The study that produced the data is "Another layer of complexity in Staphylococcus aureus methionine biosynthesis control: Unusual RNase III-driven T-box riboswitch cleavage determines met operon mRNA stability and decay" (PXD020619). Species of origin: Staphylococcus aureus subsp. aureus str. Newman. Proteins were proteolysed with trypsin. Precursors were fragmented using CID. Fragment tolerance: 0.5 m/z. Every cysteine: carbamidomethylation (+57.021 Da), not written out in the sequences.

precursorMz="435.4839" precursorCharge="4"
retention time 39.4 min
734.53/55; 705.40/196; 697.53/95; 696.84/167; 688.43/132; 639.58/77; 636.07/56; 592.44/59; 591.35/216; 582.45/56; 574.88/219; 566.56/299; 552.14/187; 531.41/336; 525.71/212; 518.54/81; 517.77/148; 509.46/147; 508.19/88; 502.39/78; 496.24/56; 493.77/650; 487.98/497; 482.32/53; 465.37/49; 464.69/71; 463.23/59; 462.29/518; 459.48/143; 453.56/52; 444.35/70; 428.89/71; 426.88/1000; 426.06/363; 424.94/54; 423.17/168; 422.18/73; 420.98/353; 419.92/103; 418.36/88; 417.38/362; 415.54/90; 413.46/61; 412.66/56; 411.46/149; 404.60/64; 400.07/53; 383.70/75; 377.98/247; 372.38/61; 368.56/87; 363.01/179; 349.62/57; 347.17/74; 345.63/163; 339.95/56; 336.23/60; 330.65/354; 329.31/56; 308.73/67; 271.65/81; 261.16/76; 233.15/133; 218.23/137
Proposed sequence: FIAHIKPVQNEDEAK 0.99
Modified residues: none
Molecular formula: C78H123N21O24
Precursor error: +0.9 ppm
Matched intensity: 45%
Bonds covered: 10 of 14
Protein: Uncharacterized protein (NWMN_0717, A0A0H3KF48)
Position in protein: 23-37
Organism: Staphylococcus aureus
Precursor neutral mass: 1737.906 Da
Stretches of unproven order: A3-H4, K6-V8, A14-K15
Fragment annotation:
734.53/55 ?; 705.40/196 y6; 697.53/95 ?; 696.84/167 b12^2; 688.43/132 ?; 639.58/77 b11^2; 636.07/56 y11^2; 592.44/59 y5 13C; 591.35/216 y5; 582.45/56 b5; 574.88/219 b10^2; 566.56/299 ?; 552.14/187 ?; 531.41/336 y14^3; 525.71/212 ?; 518.54/81 ?; 517.77/148 b9^2; 509.46/147 ?; 508.19/88 ?; 502.39/78 ?; 496.24/56 ?; 493.77/650 y13^3; 487.98/497 ?; 482.32/53 ?; 465.37/49 ?; 464.69/71 ?; 463.23/59 y4 13C; 462.29/518 y4; 459.48/143 ?; 453.56/52 ?; 444.35/70 ?; 428.89/71 ?; 426.88/1000 b11^3; 426.06/363 ?; 424.94/54 ?; 423.17/168 ?; 422.18/73 ?; 420.98/353 ?; 419.92/103 ?; 418.36/88 ?; 417.38/362 y7^2; 415.54/90 ?; 413.46/61 ?; 412.66/56 ?; 411.46/149 ?; 404.60/64 ?; 400.07/53 ?; 383.70/75 ?; 377.98/247 ?; 372.38/61 ?; 368.56/87 ?; 363.01/179 ?; 349.62/57 ?; 347.17/74 y3; 345.63/163 ?; 339.95/56 ?; 336.23/60 ?; 330.65/354 ?; 329.31/56 y3-H2O; 308.73/67 ?; 271.65/81 ?; 261.16/76 b2; 233.15/133 a2; 218.23/137 y2